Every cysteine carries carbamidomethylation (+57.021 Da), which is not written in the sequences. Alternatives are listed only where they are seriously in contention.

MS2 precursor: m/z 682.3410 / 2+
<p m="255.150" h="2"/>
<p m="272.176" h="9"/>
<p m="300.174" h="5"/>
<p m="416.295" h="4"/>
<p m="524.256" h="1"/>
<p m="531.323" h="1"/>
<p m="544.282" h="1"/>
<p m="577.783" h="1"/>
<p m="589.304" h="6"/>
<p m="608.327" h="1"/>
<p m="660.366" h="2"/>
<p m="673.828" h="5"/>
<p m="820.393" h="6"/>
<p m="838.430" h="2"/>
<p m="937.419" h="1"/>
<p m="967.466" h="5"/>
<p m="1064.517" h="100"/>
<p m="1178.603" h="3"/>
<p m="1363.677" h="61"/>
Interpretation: WLPFCEDLRK (confidence 65%); WLPFCEDIRK (confidence 30%)
I/L variants: identical fragment masses.
Peak annotations, taking the likeliest candidate: y3 +LRK 416.30 | y4 +D 531.32 | y5 +E 660.37 | y6 +C 820.39 | y7 +F 967.47 | y8 +P 1064.52 | y9^2 +L 589.30 | b2 +WL 300.17 | y8-NH3^2 524.26 | a2 272.18 | precursor-NH3^2 673.83 | precursor 1363.68

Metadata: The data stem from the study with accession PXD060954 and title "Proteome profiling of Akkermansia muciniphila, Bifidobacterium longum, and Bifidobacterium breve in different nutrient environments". Source organism: Akkermansia muciniphila ATCC BAA-835. Peptides were produced with trypsin as the protease. Acquired on timsTOF Pro.